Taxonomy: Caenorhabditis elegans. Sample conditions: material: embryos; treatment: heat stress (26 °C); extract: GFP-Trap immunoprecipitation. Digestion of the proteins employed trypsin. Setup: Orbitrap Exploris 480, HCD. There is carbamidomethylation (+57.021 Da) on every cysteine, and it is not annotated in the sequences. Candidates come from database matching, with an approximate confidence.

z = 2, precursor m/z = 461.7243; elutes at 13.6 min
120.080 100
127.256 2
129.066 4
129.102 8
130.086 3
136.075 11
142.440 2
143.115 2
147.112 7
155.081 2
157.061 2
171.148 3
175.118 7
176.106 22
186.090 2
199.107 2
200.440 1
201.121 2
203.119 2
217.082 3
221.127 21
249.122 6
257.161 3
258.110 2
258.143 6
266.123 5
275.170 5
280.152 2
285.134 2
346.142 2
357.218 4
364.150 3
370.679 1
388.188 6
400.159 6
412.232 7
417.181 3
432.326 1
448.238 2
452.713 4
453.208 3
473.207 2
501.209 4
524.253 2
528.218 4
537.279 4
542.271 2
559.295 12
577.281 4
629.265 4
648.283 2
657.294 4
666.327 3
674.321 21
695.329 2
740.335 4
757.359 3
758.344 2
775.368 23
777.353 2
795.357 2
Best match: FTDFHQK
Posterior probability: 99%
Chemical formula: C43H59N11O12 | Backbone bonds with an ion: 6 of 6 | Stretches of unproven order: none
Annotation:
120.080 F immonium
129.102 y1-H2O
130.086 y1-NH3
147.112 y1
217.082 TD internal
221.127 a2
249.122 b2
257.161 y2-H2O
258.143 y2-NH3
266.123 HQ internal
275.170 y2
280.152 y4++
285.134 FH internal
346.142 b3-H2O
364.150 b3
388.188 y6++
400.159 DFH internal
412.232 y3
452.713 parent-H2O++
453.208 parent-NH3++
501.209 TDFH internal
528.218 DFHQ internal
542.271 y4-NH3
559.295 y4
657.294 y5-NH3
674.321 y5
757.359 y6-H2O
758.344 y6-NH3
775.368 y6